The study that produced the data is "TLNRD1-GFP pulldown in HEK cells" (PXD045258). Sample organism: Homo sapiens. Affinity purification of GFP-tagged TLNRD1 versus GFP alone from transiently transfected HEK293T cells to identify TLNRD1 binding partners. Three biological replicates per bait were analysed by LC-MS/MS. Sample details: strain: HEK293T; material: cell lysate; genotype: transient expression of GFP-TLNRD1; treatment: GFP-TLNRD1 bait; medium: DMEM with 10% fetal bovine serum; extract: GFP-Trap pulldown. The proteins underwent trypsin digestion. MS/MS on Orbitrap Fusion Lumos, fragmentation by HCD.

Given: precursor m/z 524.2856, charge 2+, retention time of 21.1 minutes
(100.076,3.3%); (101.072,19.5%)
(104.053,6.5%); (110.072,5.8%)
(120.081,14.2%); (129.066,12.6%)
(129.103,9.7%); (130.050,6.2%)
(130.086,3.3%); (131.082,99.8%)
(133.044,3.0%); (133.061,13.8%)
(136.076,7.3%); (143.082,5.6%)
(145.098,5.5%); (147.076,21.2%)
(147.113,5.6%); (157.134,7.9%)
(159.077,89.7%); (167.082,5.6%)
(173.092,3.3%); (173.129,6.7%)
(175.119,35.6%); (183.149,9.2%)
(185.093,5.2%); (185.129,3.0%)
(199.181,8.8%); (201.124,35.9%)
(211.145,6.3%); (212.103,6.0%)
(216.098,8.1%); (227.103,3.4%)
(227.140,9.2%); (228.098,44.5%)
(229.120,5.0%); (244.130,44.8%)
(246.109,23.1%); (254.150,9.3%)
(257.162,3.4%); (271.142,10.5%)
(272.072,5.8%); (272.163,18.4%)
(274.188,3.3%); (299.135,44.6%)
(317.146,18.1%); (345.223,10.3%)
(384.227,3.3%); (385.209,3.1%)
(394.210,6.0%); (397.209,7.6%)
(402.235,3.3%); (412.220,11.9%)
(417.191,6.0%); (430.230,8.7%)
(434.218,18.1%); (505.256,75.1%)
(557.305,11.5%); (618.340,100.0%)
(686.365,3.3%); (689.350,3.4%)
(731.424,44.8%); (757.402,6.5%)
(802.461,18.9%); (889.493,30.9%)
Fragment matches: a2 (131.08), immonium C(cam) (133.04), AL-28 internal (157.13), b2 (159.08), y1 (175.12), AL internal (185.13), b3-18 (228.10), b3 (246.11), SAL-18 internal (254.15), y2-17 (257.16), SAL internal (272.16), y2 (274.19), b4-18 (299.14), b4 (317.15), a5 (402.24), b5-18 (412.22), y3-17 (417.19), b5 (430.23), y3 (434.22), y4 (505.26), y5 (618.34), y6 (731.42), y7 (802.46), y8 (889.49)
Suggested sequence: SASALLAC(+57.02)VR [99%]
Modified residues: carbamidomethylation on C8 | Mass error: +2.3 ppm | Intensity explained: 66% | Residues whose order the peaks leave open: S1-A2